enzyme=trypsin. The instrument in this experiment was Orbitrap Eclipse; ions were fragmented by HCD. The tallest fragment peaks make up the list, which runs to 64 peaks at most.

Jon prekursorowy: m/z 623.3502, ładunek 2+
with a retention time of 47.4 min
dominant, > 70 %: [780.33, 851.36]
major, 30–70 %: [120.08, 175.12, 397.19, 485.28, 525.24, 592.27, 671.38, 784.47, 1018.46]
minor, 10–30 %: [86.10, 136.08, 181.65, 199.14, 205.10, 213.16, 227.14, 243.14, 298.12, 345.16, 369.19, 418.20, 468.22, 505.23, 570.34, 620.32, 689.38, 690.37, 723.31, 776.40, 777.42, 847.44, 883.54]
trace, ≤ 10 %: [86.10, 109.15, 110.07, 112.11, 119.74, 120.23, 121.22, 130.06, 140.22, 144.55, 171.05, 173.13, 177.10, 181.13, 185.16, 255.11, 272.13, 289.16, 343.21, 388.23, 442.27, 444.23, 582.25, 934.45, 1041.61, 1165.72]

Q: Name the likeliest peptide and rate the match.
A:
1) GFGTVITGAVPAR, probability 99%

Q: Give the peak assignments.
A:
86.10: imm. L/I
120.08: imm. F
175.12: y(1)+
177.10: a(2)+
205.10: b(2)+
343.21: y(3)+
345.16: b(4)-H2O+
442.27: y(4)+
444.23: b(5)-H2O+
570.34: y(6)+
671.38: y(7)+
784.47: y(8)+
883.54: y(9)+
1041.61: y(11)+

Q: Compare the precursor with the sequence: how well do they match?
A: The mass error is -1.5 ppm, as the calculated m/z is 623.3511.